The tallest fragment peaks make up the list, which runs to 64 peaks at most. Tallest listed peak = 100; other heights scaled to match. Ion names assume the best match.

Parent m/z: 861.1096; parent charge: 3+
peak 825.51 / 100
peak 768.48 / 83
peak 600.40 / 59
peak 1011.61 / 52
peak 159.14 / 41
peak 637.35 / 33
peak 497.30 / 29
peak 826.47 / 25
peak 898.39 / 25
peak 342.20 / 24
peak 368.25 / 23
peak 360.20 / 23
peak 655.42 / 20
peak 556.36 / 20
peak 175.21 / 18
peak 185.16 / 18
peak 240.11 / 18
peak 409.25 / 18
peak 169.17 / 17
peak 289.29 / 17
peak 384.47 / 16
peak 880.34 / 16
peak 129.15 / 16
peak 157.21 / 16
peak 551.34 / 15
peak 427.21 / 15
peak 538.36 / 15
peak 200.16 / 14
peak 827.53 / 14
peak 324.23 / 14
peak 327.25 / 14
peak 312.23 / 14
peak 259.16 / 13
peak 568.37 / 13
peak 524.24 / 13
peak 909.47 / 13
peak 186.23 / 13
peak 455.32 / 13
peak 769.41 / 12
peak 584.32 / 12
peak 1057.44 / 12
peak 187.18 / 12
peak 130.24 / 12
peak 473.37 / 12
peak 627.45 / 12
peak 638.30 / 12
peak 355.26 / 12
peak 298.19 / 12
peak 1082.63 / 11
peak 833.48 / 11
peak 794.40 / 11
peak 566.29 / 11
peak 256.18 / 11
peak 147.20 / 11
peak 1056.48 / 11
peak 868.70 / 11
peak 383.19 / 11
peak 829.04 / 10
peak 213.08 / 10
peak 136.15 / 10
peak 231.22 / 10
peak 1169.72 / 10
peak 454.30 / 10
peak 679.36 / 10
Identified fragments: 825.51 -> y9, 768.48 -> y8, 600.40 -> y6, 1011.61 -> y10, 159.14 -> imm(W), 826.47 -> y9 13C, 898.39 -> b9-18 or b18-18^2, 342.20 -> b3-18, 360.20 -> b3, 289.29 -> y3, 129.15 -> y1-18, 200.16 -> y2-18, 259.16 -> b2, 769.41 -> y8 13C, 473.37 -> b4, 1082.63 -> y11, 833.48 -> y17^2, 147.20 -> y1, 231.22 -> a2, 1169.72 -> y12
Match: EETITVTAAPAAQESAWGPAPTIAAK (high, 99%)
PTMs: none; Elemental formula: C114H181N29O39; Mass error: -0.1 ppm; Share of listed intensity explained: 47%; Backbone bonds with an ion: 12 of 25; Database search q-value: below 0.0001; Measured neutral mass: 2580.307 Da; Stretches of unproven order: T5-A9, P10-E14, P19-A20, P21-I23

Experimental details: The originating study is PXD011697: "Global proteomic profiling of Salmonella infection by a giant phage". The material is from Salmonella phage SPN3US. The digesting enzyme was trypsin. Instrument of acquisition: Orbitrap Fusion Lumos. MS2 resolution: low (0.5 m/z tolerance).